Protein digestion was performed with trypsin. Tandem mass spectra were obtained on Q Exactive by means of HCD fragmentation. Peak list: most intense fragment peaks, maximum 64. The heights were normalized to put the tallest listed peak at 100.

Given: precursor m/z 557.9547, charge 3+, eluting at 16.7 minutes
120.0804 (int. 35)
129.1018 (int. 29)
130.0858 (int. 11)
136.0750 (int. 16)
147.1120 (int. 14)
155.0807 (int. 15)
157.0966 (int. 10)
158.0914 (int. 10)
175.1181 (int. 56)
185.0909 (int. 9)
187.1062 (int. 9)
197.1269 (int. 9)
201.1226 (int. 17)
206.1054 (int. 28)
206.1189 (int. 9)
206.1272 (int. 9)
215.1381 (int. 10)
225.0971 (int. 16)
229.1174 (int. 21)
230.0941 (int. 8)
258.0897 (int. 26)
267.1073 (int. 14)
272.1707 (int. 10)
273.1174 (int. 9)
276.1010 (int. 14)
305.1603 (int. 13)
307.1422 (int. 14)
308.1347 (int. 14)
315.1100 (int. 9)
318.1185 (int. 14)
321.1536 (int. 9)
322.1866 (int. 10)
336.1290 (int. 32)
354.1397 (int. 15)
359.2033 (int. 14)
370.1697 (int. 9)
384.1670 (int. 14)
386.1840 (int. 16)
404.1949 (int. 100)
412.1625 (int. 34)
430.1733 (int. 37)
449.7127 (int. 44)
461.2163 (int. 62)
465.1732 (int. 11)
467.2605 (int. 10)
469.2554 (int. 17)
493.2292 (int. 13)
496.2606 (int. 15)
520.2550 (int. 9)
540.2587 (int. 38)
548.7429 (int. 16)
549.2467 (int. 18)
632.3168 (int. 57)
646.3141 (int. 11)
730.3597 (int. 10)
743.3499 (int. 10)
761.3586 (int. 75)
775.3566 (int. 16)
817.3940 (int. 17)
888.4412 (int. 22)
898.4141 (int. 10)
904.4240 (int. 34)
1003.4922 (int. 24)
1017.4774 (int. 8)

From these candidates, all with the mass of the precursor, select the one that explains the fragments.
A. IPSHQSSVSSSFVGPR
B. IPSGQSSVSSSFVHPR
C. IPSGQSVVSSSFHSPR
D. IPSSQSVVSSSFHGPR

C
Totals of matched b and y ions: 2 for A, 3 for B, 8 for C and 2 for D.

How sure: 99%
Ions assigned:
imm. F 120.0804
y1-NH3 158.0914
y1 175.1181
y2 272.1707
y3 359.2033
y4 496.2606
y15 3+ 520.2550
y6 730.3597
y7 817.3940
y8 904.4240
y9 1003.4922
Looks chimeric with: ESHEYFFR [z=2] - y2 322.1866, b3 354.1397, y3 469.2554, y4 632.3168, y5 761.3586, y6 898.4141